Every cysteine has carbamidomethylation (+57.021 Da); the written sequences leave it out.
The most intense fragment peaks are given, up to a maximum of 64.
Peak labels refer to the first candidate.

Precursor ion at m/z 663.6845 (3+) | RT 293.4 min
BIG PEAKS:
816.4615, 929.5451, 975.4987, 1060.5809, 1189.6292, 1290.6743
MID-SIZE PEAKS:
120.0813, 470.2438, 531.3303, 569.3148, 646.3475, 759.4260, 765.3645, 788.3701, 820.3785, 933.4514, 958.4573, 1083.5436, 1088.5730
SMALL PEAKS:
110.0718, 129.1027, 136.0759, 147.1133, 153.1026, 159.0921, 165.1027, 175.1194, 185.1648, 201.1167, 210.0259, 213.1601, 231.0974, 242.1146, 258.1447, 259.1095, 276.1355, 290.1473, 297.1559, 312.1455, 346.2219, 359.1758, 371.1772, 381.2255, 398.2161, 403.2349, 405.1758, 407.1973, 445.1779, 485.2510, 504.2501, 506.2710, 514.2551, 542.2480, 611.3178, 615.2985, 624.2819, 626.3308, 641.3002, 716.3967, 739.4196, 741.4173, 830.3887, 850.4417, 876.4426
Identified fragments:
147.1133: y1 +K
407.1973: y3 +ME
506.2710: y4 +V
765.3645: y6 +CV
975.4987: y8 +PL
1088.5730: y9 +L
276.1355: b2 +FQ
405.1758: b3 +E
504.2501: b4 +V
788.3701: b6 +FH
129.1027: y1-H2O
258.1447: y2-H2O
958.4573: y8-NH3
259.1095: b2-NH3
110.0718: immonium H
120.0813: immonium F
Matches:
  FQEVFHLLPLCVVMEK, 99%
Mods: only the fixed ones
Chemical formula: C93H145N21O23S2
Intensity explained: 20%
Backbone bonds with an ion: 10 of 15
Species: Toxoplasma gondii
Observed mass: 1988.032 Da
Order taken from the database: F1-Q2, F5-H6, P9-L10, C11-V12, M14-E15
Probable second peptide in the scan: SGPMTDITEMLGLDKLDR (3+, m/z 664.67): y1 175.1194, b3 242.1146, y2 290.1473, y4 531.3303, y7 816.4615, y8 929.5451, y9 1060.5809, y10 1189.6292, y11 1290.6743

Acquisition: Species in the dataset: Homo sapiens and Toxoplasma gondii RH. Infected human fibroblasts were lysed in cell lysis buffer. Proteins were stacked on a NuPAGE gel and digested in-gel with trypsin. NanoLC-MS/MS used a 200 cm µPAC column, a 360-min gradient and a Q Exactive HF. Conditions of this sample: strain: RH AP2XII-1 mAID / AP2XI-2 mAID; material: infected human foreskin fibroblast cells; genotype: AP2XII-1 and AP2XI-2 conditional double knockdown (auxin-inducible degron); treatment: indole-3-acetic acid (AP2 depletion); time: 48 h; medium: DMEM with 10% fetal bovine serum. The enzyme used for digestion was trypsin. The data come from Q Exactive HF.